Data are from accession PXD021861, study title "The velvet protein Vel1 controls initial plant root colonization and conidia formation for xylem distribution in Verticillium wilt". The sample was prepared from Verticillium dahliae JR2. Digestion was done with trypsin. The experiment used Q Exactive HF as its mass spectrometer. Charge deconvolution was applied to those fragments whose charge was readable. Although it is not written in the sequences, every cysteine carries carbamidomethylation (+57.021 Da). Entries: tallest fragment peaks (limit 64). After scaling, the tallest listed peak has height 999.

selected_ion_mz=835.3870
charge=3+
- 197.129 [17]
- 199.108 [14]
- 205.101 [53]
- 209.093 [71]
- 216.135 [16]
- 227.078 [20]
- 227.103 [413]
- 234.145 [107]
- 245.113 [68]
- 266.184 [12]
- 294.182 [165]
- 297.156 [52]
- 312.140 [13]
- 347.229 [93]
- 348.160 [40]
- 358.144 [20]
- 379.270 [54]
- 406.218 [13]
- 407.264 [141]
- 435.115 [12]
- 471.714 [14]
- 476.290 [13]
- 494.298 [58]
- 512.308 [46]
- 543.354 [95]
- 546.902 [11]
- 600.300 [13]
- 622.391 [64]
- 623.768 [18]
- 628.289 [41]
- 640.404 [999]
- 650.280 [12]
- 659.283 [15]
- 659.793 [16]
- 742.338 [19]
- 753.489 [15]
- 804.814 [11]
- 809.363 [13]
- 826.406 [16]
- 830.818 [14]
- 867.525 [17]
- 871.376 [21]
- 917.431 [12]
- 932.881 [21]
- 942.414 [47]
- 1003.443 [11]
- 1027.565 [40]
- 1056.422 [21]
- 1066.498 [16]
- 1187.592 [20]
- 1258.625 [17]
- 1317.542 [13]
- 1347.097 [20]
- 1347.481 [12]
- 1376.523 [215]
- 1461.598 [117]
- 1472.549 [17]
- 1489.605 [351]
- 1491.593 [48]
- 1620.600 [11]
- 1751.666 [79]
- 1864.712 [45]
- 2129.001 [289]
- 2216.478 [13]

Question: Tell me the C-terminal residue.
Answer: It is lysine (K).

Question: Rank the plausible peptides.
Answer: [Acetyl]-TTMPAQHGHNEACCNIPPVISK [99%]

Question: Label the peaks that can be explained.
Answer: 640.404 [y6], 227.103 [b2-18], 2129.001 [y19], 294.182 [int. PPV], 407.264 [int. IPPV], 234.145 [y2], 543.354 [y5], 347.229 [y3], 1751.666 [b15], 245.113 [b2], 622.391 [y6-18], 494.298 [int. PPVIS], 297.156 [int. PAQ], 1027.565 [y9], 348.160 [a3], 932.881 [b16^2+], 358.144 [b3-18], 1187.592 [y10], 623.768 [b11^2+], 197.129 [int. PV], 1258.625 [y11], 867.525 [y8], 216.135 [y2-18], 753.489 [y7], 659.283 [b12^2+], 809.363 [b7], 435.115 [int. CCN], 650.280 [b12-18^2+], 1620.600 [b14-17], 1003.443 [b9]

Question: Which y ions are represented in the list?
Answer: y2, y3, y5, y6, y7, y8, y9, y10, y11 and y19.